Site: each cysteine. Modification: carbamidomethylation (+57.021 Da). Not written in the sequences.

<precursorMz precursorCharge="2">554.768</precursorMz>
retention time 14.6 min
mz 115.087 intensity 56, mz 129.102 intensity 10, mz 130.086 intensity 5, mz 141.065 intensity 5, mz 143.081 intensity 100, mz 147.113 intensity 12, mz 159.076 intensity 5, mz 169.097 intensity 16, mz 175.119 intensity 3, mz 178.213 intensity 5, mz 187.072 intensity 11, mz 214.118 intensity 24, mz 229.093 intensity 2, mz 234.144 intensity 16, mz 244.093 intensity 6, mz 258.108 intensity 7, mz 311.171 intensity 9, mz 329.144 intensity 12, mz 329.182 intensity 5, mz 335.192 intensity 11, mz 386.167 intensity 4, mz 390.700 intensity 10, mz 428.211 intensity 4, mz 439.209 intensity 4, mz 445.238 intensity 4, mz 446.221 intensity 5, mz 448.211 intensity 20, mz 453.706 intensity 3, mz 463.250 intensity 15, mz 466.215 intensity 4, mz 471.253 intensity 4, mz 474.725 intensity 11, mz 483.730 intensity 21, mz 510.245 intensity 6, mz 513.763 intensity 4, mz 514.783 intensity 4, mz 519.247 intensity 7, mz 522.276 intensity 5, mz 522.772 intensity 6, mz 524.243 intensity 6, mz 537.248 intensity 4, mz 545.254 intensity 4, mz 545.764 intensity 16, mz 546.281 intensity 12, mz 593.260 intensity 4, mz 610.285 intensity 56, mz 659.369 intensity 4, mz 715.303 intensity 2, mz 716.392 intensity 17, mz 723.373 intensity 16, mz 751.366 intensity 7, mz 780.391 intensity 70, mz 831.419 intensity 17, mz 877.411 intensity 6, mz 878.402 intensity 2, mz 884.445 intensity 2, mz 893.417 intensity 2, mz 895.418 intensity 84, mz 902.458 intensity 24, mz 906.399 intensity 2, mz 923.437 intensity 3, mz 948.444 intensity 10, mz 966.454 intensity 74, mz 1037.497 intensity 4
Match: AAAN[+0.9840]GLM[+15.9949]QTSK
Estimated confidence: near certain
Modifications: deamidation on N4 and oxidation on M7
Formula: C44H77N13O18S
Intensity explained: 88%
Backbone bonds with an ion: 10 of 10
Order not fixed by the main ion series: none
Peak labels:
115.087 → a2
129.102 → y1-H2O
130.086 → y1-NH3
143.081 → b2
147.113 → y1
159.076 → internal AN[+0.9840]-CO
187.072 → internal AN[+0.9840]
214.118 → b3
234.144 → y2
244.093 → internal AN[+0.9840]G
258.108 → internal AAN[+0.9840]
329.144 → b4
335.192 → y3
386.167 → b5
390.700 → y7 2+
439.209 → y8-H2O 2+
445.238 → y4-H2O
446.221 → y4-NH3
448.211 → y8 2+
463.250 → y4
474.725 → y9-H2O 2+
483.730 → y9 2+
510.245 → y10-H2O 2+
519.247 → y10 2+
522.772 → precursor-CH4SO 2+
545.764 → precursor-H2O 2+
546.281 → y5-CH4SO
593.260 → y5-NH3
610.285 → y5
659.369 → y6-CH4SO
716.392 → y7-CH4SO
723.373 → y6
780.391 → y7
831.419 → y8-CH4SO
877.411 → y8-H2O
878.402 → y8-H2O isotope
895.418 → y8
902.458 → y9-CH4SO
948.444 → y9-H2O
966.454 → y9
1037.497 → y10

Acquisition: The sample: run type: standard; material: synthetic tryptic peptide pool. Run on Orbitrap Fusion ETD, fragmented with HCD. Sample: chemically synthesised peptides.